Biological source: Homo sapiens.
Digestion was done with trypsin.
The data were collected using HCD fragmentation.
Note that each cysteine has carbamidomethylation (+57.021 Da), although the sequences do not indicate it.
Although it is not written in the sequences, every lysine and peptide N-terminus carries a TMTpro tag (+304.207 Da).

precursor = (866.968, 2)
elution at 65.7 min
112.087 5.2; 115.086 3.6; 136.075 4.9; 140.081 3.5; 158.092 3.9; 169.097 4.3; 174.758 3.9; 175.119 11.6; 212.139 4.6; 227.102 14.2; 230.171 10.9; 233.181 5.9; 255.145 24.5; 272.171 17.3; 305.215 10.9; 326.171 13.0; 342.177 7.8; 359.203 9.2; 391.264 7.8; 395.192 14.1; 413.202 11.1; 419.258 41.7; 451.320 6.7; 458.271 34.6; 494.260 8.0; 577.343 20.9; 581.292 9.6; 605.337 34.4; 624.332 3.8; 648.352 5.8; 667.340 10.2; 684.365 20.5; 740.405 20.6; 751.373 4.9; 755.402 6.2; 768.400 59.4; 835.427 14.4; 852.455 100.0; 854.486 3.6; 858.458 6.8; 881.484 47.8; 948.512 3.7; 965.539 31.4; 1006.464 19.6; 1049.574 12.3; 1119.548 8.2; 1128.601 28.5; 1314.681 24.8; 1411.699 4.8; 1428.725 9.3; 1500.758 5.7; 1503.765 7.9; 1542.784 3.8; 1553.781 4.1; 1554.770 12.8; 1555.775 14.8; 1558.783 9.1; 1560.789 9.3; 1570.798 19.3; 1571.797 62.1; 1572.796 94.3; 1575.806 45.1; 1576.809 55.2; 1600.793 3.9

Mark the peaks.
175.119 (y1); 272.171 (y2); 359.203 (y3); 458.271 (y4); 684.365 (y6); 755.402 (y7); 852.455 (y8); 965.539 (y9); 1128.601 (y10); 1314.681 (y11); 419.258 (b1); 605.337 (b2); 768.400 (b3); 881.484 (b4); 1049.574 (b6); 158.092 (y1-NH3); 255.145 (y2-NH3); 342.177 (y3-NH3); 667.340 (y6-NH3); 835.427 (y8-NH3); 948.512 (y9-NH3); 751.373 (b3-NH3); 391.264 (a1); 577.343 (a2); 740.405 (a3); 858.458 (p-NH3(2+)); 169.097 (internal PA); 227.102 (internal PE); 326.171 (internal PEV); 395.192 (internal PAPE); 413.202 (internal PEVS); 494.260 (internal PAPEV); 581.292 (internal PAPEVS); 112.087 (immonium R-NH3); 136.075 (immonium Y); 305.215 (cleaved tag)

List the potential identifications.
NWYLPAPEVSPR (0.99)

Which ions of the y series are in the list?
y1, y2, y3, y4, y6, y7, y8, y9, y10 and y11.